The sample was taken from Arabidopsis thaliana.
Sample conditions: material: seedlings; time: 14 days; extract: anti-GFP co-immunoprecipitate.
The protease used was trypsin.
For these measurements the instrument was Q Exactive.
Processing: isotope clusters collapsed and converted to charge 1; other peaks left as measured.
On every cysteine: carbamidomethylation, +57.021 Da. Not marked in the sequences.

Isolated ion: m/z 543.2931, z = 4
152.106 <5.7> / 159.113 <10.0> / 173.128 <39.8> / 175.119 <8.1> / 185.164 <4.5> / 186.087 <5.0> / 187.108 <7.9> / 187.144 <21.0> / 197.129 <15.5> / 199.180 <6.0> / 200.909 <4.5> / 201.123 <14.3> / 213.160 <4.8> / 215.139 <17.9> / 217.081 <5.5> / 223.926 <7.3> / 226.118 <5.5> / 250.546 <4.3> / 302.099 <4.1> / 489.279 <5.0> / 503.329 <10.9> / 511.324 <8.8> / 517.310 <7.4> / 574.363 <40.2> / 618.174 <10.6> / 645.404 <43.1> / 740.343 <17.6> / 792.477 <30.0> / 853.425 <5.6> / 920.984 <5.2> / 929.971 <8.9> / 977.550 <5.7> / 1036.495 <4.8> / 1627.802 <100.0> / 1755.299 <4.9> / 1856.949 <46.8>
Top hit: ITVSGYDKSEIGQFAATVRK, probability 90%
Modifications: none; Chemical formula: C96H156N26O31; Error: +0.1 ppm; Bond coverage: 7 of 19; Neutral mass: 2169.143 Da; Order not shown by the fragments: I1-T2, S4-I11, G12-Q13, T17-K20
Annotated peaks: y4 (503.329); y5 (574.363); y6 (645.404); y7 (792.477); y9 (977.550); y9(2+) (489.279); y17 (1856.949); b2 (215.139); b2-H2O (197.129); a2 (187.144); int VS-CO (159.113); int TV-CO (173.128); int GQ (186.087); int VS (187.108); int TV (201.123); int SE (217.081)